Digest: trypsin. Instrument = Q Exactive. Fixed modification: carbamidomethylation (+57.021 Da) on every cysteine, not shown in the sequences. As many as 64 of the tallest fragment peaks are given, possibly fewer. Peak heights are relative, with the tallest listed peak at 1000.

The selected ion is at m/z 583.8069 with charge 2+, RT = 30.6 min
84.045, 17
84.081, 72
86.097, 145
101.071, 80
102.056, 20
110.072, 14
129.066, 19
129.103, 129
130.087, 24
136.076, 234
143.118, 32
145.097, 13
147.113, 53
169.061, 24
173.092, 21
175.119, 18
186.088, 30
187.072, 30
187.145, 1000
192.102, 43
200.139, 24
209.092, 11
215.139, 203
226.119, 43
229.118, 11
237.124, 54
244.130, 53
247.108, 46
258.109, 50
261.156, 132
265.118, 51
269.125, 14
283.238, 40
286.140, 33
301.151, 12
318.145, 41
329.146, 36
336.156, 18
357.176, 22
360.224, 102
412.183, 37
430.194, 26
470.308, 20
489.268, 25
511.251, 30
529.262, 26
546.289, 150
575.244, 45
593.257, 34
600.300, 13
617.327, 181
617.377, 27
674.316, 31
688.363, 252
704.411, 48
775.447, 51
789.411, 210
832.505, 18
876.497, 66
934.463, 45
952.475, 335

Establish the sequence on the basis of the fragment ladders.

The precursor ion (m/z 583.8069, charge 2+) has a neutral mass of 1165.599 Da.

y ladder as read from the C-terminus, with water plus a proton (19.018) as the base:
y1 147.113: +128.095 = K
y2 261.156: +114.043 = N
y3 360.224: +99.068 = V
y4 489.268: +129.044 = E
y5 546.289: +57.021 = G
y6 617.327: +71.038 = A
y7 688.363: +71.036 = A
y8 789.411: +101.048 = T
y9 952.475: +163.064 = Y
Mass difference, last y ion to MH+: 214.13 = a gap that could be L/I + T

These singly charged ions give only part of the sequence: [214.13 Da]YTAAGEVNK.

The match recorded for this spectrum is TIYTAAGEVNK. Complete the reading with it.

- TI: calculated 214.132, observed 214.13
Peptide mass: 1165.598 Da (calculated).

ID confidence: confident
Matched peaks: 147.11 = y1 | 261.16 = y2 | 360.22 = y3 | 489.27 = y4 | 546.29 = y5 | 617.33 = y6 | 688.36 = y7 | 789.41 = y8 | 952.48 = y9 | 215.14 = b2 | 129.10 = y1-H2O | 130.09 = y1-NH3 | 244.13 = y2-NH3 | 529.26 = y5-NH3 | 600.30 = y6-NH3 | 934.46 = y9-H2O | 187.15 = a2 | 101.07 = internal AG-CO | 129.07 = internal AG | 145.10 = internal TA-CO | 169.06 = internal GE-H2O | 173.09 = internal TA | 187.07 = internal GE | 229.12 = internal EV | 237.12 = internal YT-CO | 247.11 = internal YT-H2O | 258.11 = internal AGE | 265.12 = internal YT | 286.14 = internal GEV | 301.15 = internal TAAG | 318.15 = internal YTA-H2O | 329.15 = internal AAGE | 336.16 = internal YTA | 357.18 = internal AGEV | 84.05 = imm E-H2O | 84.08 = imm K-NH3 | 86.10 = imm L/I | 102.06 = imm E | 136.08 = imm Y